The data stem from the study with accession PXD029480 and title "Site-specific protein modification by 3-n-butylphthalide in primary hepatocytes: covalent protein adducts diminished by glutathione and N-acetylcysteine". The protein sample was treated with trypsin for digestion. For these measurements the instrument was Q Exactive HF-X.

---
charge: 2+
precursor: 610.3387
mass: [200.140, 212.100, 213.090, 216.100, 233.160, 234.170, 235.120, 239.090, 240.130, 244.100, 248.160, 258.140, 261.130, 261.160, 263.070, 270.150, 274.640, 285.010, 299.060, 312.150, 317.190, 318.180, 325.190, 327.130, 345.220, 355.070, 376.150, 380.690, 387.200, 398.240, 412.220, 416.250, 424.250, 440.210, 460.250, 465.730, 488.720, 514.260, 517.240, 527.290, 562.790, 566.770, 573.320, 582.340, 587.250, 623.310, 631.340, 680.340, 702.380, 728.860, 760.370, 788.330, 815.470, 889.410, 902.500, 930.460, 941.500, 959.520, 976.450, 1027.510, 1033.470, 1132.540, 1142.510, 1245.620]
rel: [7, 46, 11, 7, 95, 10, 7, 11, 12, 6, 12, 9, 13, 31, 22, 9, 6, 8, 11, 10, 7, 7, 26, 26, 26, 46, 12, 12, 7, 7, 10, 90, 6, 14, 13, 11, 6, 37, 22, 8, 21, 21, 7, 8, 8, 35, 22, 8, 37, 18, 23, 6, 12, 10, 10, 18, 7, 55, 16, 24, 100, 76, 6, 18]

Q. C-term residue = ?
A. Lysine, written K.

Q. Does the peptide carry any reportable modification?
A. No modifications to list.

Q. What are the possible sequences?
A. FLGSLASQPATK
P(correct): 0.99

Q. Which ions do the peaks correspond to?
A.
- 248.160: y2+
- 261.160: b2+
- 318.180: b3+
- 387.200: b4-H2O+
- 398.240: y4-H2O+
- 416.250: y4+
- 527.290: y5-NH3+
- 631.340: y6+
- 702.380: y7+
- 815.470: y8+
- 902.500: y9+
- 941.500: y10-H2O+
- 959.520: y10+

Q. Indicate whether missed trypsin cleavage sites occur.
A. Zero missed sites.

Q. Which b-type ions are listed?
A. b2 and b3.